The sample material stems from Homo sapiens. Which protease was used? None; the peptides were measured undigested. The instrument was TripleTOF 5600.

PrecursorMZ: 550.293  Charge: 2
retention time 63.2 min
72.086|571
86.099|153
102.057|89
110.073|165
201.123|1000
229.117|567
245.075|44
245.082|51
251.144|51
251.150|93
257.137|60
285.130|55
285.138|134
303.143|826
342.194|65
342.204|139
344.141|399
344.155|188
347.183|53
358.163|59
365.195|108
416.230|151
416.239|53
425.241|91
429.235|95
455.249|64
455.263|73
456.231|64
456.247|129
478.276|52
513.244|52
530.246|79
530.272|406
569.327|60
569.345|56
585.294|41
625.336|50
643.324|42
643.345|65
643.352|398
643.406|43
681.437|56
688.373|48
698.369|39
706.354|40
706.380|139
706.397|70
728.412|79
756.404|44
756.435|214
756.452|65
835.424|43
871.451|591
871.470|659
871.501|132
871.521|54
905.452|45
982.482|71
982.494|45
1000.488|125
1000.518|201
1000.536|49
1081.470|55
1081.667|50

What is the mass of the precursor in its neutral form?
The calculation (m/z − 1.00728) × 2 returns 1098.571 Da.

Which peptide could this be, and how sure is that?
VEDLINIHF
Assignment confidence: 99%
Not ruled out: -

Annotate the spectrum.
201.123 → a2
303.143 → y2
871.470 → y7
229.117 → b2
530.272 → y4
344.141 → b3
643.352 → y5
756.435 → y6
1000.518 → y8
110.073 → Imm-H
86.099 → Imm-L/I
416.230 → y3
342.204 → DLI internal
456.247 → DLIN internal
365.195 → NIH internal
251.150 → IH internal
102.057 → Imm-E
358.163 → EDL internal
285.130 → y2-H2O
513.244 → y4-NH3
478.276 → INIH internal
982.494 → y8-H2O
245.075 → ED internal

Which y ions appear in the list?
y2, y3, y4, y5, y6, y7 and y8.

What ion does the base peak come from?
m/z 201.123 is a2: the first 2 residues (VE), charge 1+, minus CO.